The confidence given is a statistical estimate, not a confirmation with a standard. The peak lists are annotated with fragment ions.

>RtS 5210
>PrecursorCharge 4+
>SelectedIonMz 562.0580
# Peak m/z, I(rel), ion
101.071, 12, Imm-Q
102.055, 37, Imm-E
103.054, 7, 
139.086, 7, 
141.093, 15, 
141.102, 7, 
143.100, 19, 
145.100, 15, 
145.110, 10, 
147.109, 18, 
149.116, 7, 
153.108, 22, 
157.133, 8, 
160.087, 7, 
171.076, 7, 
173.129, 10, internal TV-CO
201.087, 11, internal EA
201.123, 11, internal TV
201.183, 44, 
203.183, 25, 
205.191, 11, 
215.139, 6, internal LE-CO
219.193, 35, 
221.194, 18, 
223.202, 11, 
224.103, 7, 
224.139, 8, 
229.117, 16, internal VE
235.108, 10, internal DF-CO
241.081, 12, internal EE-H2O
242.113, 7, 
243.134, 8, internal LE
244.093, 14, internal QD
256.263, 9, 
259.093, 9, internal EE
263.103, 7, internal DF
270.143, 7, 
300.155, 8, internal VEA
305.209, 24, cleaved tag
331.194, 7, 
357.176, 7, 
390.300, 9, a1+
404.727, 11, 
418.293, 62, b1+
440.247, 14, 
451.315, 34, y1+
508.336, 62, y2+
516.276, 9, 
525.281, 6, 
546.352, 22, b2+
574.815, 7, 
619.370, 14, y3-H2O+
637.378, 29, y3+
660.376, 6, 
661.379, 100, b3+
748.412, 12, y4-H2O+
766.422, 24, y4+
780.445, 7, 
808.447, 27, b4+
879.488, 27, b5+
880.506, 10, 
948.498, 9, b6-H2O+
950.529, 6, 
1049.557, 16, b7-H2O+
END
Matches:
* (itraq8)-LQDFASTVEALEEGK(itraq8) [0.99]
Matched intensity: 60%
Backbone bonds with an ion: 9 of 14
Protein match: Myosin-11 (MYH11, P35749)
Location: 1380-1394
Measured neutral mass: 2244.203 Da
Order taken from the database: S6-L11

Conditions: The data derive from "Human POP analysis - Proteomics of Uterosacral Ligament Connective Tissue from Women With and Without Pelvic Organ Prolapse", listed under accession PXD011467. The sample was prepared from Homo sapiens. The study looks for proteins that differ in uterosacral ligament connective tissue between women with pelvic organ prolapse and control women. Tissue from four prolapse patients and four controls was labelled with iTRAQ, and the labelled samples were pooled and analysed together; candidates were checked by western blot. Sample details: material: uterosacral ligament connective tissue. Enzyme used for proteolysis: trypsin. What were the spectra measured on? Q Exactive.